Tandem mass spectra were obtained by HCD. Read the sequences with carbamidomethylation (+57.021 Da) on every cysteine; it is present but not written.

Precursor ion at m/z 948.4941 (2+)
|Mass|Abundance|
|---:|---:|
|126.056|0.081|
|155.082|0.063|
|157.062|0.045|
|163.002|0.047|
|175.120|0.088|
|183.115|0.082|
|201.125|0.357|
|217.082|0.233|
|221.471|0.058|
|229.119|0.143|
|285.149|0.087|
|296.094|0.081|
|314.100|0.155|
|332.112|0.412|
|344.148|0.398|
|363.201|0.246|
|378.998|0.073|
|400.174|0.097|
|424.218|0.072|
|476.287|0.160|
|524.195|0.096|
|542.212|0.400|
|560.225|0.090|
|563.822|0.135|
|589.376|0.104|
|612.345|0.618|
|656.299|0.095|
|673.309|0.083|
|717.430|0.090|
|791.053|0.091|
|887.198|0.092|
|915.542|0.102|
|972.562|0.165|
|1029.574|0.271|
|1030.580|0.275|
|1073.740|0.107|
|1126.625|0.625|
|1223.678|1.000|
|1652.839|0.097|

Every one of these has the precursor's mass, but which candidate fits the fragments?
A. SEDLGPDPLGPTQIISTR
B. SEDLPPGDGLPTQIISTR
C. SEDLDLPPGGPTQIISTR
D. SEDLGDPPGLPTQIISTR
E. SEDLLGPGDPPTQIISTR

Option: C; peptide: SEDLDLPPGGPTQIISTR. Matched b and y ions: 9 for A, 8 for B, 16 for C, 8 for D and 8 for E.

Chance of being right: 0.99
Annotation: 175.120: y1 | 363.201: y3 | 476.287: y4 | 589.376: y5 | 717.430: y6 | 915.542: y8 | 972.562: y9 | 1029.574: y10 | 1126.625: y11 | 563.822: y11 2+ | 1223.678: y12 | 612.345: y12 2+ | 217.082: b2 | 332.112: b3 | 560.225: b5 | 673.309: b6 | 314.100: b3-H2O | 542.212: b5-H2O | 155.082: int PG | 183.115: int IS-H2O | 201.125: int IS | 229.119: int DL | 344.148: int DLD | 1030.580: y10 M+1